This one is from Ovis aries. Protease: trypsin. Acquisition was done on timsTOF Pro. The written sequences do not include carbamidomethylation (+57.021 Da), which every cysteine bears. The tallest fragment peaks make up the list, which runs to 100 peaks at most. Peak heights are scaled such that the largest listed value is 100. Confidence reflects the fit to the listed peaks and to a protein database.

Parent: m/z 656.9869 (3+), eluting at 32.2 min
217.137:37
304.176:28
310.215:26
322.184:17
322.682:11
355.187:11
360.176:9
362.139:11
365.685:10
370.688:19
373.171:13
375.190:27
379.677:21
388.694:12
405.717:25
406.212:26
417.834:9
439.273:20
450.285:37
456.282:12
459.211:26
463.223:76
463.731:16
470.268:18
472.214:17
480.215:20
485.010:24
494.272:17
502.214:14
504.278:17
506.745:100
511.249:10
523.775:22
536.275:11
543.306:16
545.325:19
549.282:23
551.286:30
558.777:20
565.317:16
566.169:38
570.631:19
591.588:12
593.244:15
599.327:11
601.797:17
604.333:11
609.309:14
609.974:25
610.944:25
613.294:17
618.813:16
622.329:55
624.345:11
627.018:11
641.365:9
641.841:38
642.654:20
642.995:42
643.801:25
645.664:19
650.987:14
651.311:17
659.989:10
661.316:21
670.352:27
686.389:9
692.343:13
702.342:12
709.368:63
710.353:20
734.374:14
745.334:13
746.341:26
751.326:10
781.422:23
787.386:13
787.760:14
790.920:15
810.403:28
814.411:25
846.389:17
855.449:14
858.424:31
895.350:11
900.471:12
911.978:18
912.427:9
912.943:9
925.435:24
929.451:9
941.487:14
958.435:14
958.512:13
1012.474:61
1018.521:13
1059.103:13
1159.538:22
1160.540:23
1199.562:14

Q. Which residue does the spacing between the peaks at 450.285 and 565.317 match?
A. Here the gap is 115.032, a match for aspartate (D) with its residue mass of 115.027.

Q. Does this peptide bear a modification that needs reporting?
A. Yes. Reportable: carbamylation on the N-terminus.

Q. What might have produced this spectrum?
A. [+43.0058]-TDLEKDIVSDTSGDFRK - 0.90

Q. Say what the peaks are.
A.
- 355.187: y6++
- 373.171: b3
- 405.717: y7++
- 450.285: y3
- 456.282: internal KDIV
- 463.223: y8++
- 502.214: b4
- 506.745: y9++
- 565.317: y4
- 570.631: y15+++
- 613.294: b5-NH3
- 622.329: y5
- 650.987: p-H2O+++
- 651.311: p-NH3+++
- 661.316: y12-H2O++
- 692.343: y6-NH3
- 709.368: y6
- 734.374: y13++
- 745.334: b6
- 751.326: b14-H2O++
- 810.403: y7
- 855.449: y15++
- 858.424: b7
- 912.943: y16++
- 925.435: y8
- 1012.474: y9
- 1159.538: b10
- 1160.540: b10 iso1